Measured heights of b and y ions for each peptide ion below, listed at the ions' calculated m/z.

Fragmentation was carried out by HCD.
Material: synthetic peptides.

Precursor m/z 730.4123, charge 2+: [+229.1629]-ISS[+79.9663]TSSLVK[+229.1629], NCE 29
- 343.254=539 "b1"
- 376.276=999 "y1"
- 430.286=190 "b2"
- 475.344=230 "y2"
- 588.428=140 "y3"
- 675.460=160 "y4"
- 762.492=140 "y5"
- 863.540=410 "y6"
- 1030.538=70 "y7"
- 1084.549=220 "b8"
- 1117.570=70 "y8"

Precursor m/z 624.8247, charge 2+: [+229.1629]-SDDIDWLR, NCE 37
- 175.119=500 "y1"
- 288.203=50 "y2"
- 317.202=50 "b1"
- 432.229=160 "b2"
- 474.282=779 "y3"
- 547.256=490 "b3"
- 589.309=30 "y4"
- 660.340=100 "b4"
- 702.393=240 "y5"
- 775.367=999 "b5"
- 817.420=120 "y6"
- 932.447=30 "y7"
- 961.446=150 "b6"

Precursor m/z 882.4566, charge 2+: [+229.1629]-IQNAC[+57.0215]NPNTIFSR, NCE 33
- 175.119=380 "y1"
- 262.151=120 "y2"
- 343.254=999 "b1"
- 409.219=240 "y3"
- 471.313=509 "b2"
- 522.303=100 "y4"
- 585.356=340 "b3"
- 623.351=80 "y5"
- 656.393=250 "b4"
- 737.394=30 "y6"
- 816.424=300 "b5"
- 834.447=470 "y7"
- 930.466=689 "b6"
- 948.490=160 "y8"
- 1027.519=20 "b7"
- 1108.520=190 "y9"
- 1141.562=60 "b8"
- 1179.557=170 "y10"
- 1242.610=100 "b9"
- 1293.600=220 "y11"
- 1355.694=60 "b10"
- 1421.659=350 "y12"
- 1502.762=30 "b11"
- 1589.794=50 "b12"

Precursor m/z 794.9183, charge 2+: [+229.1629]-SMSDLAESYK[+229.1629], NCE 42
- 317.202=360 "b1"
- 376.276=410 "y1"
- 448.243=180 "b2"
- 535.275=110 "b3"
- 539.339=170 "y2"
- 626.371=240 "y3"
- 650.302=999 "b4"
- 755.414=110 "y4"
- 763.386=260 "b5"
- 826.451=90 "y5"
- 834.423=200 "b6"
- 939.535=70 "y6"
- 963.465=140 "b7"
- 1050.497=40 "b8"
- 1054.562=20 "y7"
- 1141.594=20 "y8"

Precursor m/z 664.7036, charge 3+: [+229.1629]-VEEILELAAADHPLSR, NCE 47
- 175.119=150 "y1"
- 236.648=10 "y4++"
- 262.151=70 "y2"
- 305.177=30 "y5++"
- 329.239=150 "b1"
- 375.235=50 "y3"
- 433.728=10 "y8++"
- 458.281=260 "b2"
- 472.288=420 "y4"
- 587.324=999 "b3"
- 609.347=549 "y5"
- 700.408=639 "b4"
- 724.374=30 "y6"
- 795.411=40 "y7"
- 813.492=250 "b5"
- 866.448=50 "y8"
- 937.485=50 "y9"
- 942.535=200 "b6"
- 1050.569=10 "y10"
- 1055.619=10 "b7"

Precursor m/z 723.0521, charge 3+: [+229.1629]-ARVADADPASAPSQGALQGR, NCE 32
- 232.140=10 "y2"
- 360.199=10 "y3"
- 371.724=110 "b5++"
- 407.243=10 "b6++"
- 457.246=160 "y9++"
- 464.756=999 "b7++"
- 473.283=10 "y4"
- 492.765=30 "y10++"
- 513.282=50 "b8++"
- 548.801=100 "b9++"
- 592.317=110 "b10++"
- 601.342=40 "y6"
- 620.326=20 "y13++"
- 627.836=130 "b11++"
- 729.400=20 "y7"
- 742.441=10 "b5"
- 816.432=30 "y8"
- 913.485=140 "y9"
- 928.505=40 "b7"
- 984.522=20 "y10"
- 1071.554=30 "y11"
- 1239.644=90 "y13"
- 1254.664=20 "b11"

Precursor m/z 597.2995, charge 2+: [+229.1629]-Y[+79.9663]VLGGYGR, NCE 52
- 175.119=589 "y1"
- 232.140=150 "y2"
- 395.204=50 "y3"
- 452.225=80 "y4"
- 473.200=999 "b1"
- 509.247=180 "y5"
- 572.268=470 "b2"
- 622.331=60 "y6"
- 685.352=130 "b3"
- 742.374=160 "b4"
- 799.395=60 "b5"

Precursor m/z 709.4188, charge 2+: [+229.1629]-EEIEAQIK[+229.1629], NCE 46
- 359.213=599 "b1"
- 376.276=400 "y1"
- 488.255=999 "b2"
- 489.360=160 "y2"
- 601.339=290 "b3"
- 617.418=50 "y3"
- 688.456=80 "y4"
- 730.382=539 "b4"
- 801.419=200 "b5"
- 817.498=30 "y5"
- 929.478=90 "b6"

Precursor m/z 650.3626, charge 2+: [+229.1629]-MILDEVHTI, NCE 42
- 132.102=30 "y1"
- 233.150=80 "y2"
- 361.211=460 "b1"
- 370.208=100 "y3"
- 474.295=410 "b2"
- 534.292=20 "b7++"
- 584.815=30 "b8++"
- 587.379=210 "b3"
- 702.406=949 "b4"
- 831.448=999 "b5"
- 930.517=230 "b6"